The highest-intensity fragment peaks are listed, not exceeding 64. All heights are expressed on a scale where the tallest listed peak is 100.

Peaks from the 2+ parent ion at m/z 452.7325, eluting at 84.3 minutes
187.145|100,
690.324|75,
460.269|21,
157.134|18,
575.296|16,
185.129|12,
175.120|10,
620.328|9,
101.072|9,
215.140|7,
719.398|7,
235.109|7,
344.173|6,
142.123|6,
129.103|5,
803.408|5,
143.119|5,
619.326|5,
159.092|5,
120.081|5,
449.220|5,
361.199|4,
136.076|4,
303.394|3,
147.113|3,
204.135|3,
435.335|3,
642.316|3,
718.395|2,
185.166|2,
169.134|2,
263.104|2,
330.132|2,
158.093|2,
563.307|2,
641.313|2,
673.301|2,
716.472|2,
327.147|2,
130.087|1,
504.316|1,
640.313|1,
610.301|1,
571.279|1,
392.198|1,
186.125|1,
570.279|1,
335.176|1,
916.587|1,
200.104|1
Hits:
#1 TIDDVWR - 99%
Calculated monoisotopic mass: 903.4450 Da
Precursor mass error: +6.0 ppm
Source protein: Sideroflexin-1-3 (Sfxn1-3, Q9VN13)
Position in protein: 63-69
Precursor neutral mass: 903.450 Da
Peaks accounted for: 175.120: y1, 361.199: y2, 460.269: y3, 575.296: y4, 690.324: y5, 803.408: y6, 215.140: b2, 158.093: y1-17, 344.173: y2-17, 673.301: y5-17, 187.145: a2, 330.132: internal DDV, 159.092: imm. W

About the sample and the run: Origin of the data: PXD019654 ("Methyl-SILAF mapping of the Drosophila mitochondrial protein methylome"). Species of origin: Drosophila melanogaster. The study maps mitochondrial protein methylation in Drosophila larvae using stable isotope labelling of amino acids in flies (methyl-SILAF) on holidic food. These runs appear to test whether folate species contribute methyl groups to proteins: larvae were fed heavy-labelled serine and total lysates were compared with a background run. Digestion: trypsin. Spectra were acquired by HCD fragmentation.